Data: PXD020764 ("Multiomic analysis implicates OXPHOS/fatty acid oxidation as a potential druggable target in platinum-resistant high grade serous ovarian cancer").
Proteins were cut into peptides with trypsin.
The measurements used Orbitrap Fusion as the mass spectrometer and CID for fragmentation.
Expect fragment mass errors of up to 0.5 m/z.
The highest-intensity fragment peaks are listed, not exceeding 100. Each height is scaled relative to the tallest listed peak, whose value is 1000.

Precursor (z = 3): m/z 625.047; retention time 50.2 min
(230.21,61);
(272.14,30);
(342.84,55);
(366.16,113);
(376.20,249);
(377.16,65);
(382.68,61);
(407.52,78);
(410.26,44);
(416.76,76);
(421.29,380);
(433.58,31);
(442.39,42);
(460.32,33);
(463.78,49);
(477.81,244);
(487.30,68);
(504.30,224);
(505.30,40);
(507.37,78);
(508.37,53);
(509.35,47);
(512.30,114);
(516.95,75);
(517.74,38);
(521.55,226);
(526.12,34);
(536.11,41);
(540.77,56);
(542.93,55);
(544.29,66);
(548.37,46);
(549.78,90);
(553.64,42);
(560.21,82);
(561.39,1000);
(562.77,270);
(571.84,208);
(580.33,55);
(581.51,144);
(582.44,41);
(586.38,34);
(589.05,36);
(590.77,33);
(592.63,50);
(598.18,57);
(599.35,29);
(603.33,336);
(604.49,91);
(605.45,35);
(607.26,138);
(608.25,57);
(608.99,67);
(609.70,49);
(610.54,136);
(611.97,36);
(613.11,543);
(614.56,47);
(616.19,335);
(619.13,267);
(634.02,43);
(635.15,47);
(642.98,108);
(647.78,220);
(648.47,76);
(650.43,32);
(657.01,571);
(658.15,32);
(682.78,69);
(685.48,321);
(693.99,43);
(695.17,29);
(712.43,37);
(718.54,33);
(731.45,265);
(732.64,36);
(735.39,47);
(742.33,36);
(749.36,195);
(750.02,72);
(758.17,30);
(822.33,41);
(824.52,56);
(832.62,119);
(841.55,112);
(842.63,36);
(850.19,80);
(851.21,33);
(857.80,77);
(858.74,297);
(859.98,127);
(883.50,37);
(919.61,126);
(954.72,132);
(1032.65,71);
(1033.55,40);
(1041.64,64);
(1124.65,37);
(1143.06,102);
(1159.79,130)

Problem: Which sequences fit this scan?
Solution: (tmt)-RINVELSTK(ac)GQK(tmt)
Assignment confidence: near certain, 99%

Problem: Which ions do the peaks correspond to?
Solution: y3 = 561.39; b9(2+) = 657.01; b3 = 613.11; b5(2+) or y9(3+) = 421.29; b10(2+) = 685.48; b8-18(2+) = 562.77; precursor-18(3+) = 619.13; y4 = 731.45; y1 = 376.20; b6(2+) = 477.81; b7(2+) = 521.55; y2 = 504.30; b9-18(2+) = 647.78; b8(2+) = 571.84; b11(2+) = 749.36; y8(2+) = 581.51; b6 = 954.72; y6 = 919.61; y5 = 832.62; b7-18(2+) = 512.30; y4(2+) = 366.16; b5 = 841.55; y7(2+) = 516.95; y7 = 1032.65; y1+i = 377.16; b7 = 1041.64; y2+i = 505.30; y7+i = 1033.55; b4 = 712.43; b5+i = 842.63; y4+i = 732.64; y6(2+) = 460.32

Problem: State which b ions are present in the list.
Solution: b3, b4, b5, b6, b7, b8, b9, b10 and b11.

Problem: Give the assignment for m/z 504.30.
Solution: You are looking at y2 at m/z 504.30, which corresponds to the last 2 residues (QK), charge 1+.